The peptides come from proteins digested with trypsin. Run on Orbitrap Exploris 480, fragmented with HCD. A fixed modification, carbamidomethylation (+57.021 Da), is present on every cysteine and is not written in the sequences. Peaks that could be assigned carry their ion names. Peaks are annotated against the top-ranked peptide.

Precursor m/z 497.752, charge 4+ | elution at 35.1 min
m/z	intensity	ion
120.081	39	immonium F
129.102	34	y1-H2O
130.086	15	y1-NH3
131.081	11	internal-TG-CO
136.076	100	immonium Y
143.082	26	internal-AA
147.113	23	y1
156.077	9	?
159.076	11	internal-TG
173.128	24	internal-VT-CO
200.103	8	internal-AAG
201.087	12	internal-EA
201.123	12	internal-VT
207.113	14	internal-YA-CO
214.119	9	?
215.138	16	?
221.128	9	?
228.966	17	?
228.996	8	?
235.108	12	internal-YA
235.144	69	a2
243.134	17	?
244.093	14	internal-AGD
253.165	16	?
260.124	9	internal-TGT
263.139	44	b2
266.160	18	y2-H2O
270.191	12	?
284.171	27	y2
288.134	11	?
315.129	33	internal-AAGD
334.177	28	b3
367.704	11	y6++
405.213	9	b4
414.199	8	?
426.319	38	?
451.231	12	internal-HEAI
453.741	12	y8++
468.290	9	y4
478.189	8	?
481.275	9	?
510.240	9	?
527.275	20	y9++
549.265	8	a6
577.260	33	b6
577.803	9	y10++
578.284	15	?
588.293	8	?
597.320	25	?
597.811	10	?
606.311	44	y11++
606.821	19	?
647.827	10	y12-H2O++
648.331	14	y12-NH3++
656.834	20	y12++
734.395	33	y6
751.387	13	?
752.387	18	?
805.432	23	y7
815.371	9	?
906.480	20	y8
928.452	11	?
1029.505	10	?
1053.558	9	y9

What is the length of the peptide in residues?
Residues: 19.

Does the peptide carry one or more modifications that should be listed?
Modifications to report: none.

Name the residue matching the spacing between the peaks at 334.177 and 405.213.
The peaks are 71.036 apart, matching alanine (A) with residue mass 71.037.

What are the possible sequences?
VYAAGDVTGTFTAHEAIHK (0.99)